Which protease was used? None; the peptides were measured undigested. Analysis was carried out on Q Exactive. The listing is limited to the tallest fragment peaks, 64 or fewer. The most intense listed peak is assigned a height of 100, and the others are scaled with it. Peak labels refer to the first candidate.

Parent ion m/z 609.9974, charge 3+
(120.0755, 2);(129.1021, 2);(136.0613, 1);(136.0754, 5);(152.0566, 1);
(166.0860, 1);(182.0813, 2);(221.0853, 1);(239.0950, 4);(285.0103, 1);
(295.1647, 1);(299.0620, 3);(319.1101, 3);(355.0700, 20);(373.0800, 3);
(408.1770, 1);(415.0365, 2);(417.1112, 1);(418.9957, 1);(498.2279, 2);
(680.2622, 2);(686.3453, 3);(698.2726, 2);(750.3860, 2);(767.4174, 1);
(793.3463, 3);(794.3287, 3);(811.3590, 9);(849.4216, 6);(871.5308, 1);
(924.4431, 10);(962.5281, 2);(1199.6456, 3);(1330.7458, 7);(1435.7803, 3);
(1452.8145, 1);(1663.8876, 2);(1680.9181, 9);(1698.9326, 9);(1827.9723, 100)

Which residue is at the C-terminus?
Glutamate (E)

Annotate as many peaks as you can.
y6 (686.35) | y7 (849.42) | y11 (1330.75) | b4 (498.23) | b6 (767.42) | b10 (1199.65) | b12 (1452.81) | b14 (1680.92) | y14-H2O (1698.93) | b6-NH3 (750.39) | b8-NH3 (962.53) | b12-NH3 (1435.78) | b14-NH3 (1663.89) | p (1827.97) | imm. Y (136.08)

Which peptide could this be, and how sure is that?
(-17.03)-QTRELRVLYGPRLDE (confidence 0.99)

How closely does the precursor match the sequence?
The calculated value is m/z 609.9952, and the resulting error is +3.5 ppm.